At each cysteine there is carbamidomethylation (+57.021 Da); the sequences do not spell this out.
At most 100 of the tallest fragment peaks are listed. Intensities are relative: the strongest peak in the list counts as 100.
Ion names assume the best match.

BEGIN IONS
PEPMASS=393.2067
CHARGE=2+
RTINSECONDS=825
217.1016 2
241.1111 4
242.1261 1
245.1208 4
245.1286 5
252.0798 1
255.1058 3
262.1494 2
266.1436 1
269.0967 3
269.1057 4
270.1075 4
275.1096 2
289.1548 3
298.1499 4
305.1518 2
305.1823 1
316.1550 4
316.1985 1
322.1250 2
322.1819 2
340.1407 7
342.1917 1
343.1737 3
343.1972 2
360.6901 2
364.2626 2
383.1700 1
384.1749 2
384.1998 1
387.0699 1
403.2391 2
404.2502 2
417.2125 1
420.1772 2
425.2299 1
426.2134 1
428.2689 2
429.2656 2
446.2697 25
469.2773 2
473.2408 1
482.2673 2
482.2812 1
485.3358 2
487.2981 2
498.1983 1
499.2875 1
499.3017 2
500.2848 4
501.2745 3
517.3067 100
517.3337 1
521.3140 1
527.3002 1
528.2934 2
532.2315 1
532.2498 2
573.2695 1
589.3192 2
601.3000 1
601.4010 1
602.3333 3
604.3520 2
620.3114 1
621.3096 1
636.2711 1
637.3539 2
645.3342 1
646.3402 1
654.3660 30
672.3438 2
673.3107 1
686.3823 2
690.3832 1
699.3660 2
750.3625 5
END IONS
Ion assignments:
m/z 262.15: y2+
m/z 446.27: y4+
m/z 517.31: y5+
m/z 654.37: y6+
m/z 269.11: b2+
m/z 340.14: b3+
m/z 245.12: y2-NH3+
m/z 500.28: y5-NH3+
m/z 241.11: a2+
m/z 384.20: prec-H2O++
m/z 343.20: AIAS internal
First choice: MHAIASR
Conf.: secure, 98%
Runners-up: n/a
Monoisotopic mass: 784.4014 Da
Explained intensity: 59%
Measured neutral mass: 784.399 Da
Order not fixed by the main ion series: I4-A5, S6-R7

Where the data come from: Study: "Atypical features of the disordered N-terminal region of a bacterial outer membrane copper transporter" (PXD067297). The sample derives from Caulobacter vibrioides NA1000. The sample: strain: NA1000; medium: PYE. Digestion enzyme: trypsin. Analysis was carried out on timsTOF Pro.